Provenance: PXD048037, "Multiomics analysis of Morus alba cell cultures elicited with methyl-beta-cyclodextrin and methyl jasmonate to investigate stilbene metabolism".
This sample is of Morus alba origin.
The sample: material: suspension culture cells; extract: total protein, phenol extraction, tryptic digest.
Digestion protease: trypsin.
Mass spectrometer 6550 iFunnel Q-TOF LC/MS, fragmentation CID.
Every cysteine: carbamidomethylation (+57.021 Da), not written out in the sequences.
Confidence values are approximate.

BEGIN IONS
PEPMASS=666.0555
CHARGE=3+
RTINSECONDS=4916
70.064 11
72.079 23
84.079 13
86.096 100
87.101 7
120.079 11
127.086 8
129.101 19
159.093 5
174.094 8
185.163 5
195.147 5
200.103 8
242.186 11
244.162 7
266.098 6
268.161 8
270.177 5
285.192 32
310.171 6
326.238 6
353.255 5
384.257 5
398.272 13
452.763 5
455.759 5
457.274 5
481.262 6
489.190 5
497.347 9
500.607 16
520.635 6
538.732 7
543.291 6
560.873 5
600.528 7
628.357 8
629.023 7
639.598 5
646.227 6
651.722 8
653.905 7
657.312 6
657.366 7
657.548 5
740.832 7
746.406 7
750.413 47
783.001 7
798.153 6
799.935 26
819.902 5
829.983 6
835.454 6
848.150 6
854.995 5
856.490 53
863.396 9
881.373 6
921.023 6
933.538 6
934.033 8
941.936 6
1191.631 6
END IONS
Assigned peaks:
y(2) +YK	310.171
y(12) 2+	750.413
y(13) 2+ +V	799.935
y(14) 2+ +L	856.490
y(15) 3+ +K[+43.0058]	628.357
b(2) +IK[+43.0058]	285.192
b(3) +L	398.272
b(4) +V	497.347
y(1)-H2O	129.101
y(15)-NH3 2+	933.538
b(2)-NH3	268.161
imm. P	70.064
imm. V	72.079
imm. L/I	86.096
imm. W	159.093
imm. L/I isotope	87.101
y(15)-NH3 2+ isotope	934.033
Matches:
- IK[+43.0058]LVPINLQNRPAWYK | 0.35
Measured neutral mass: 1995.145 Da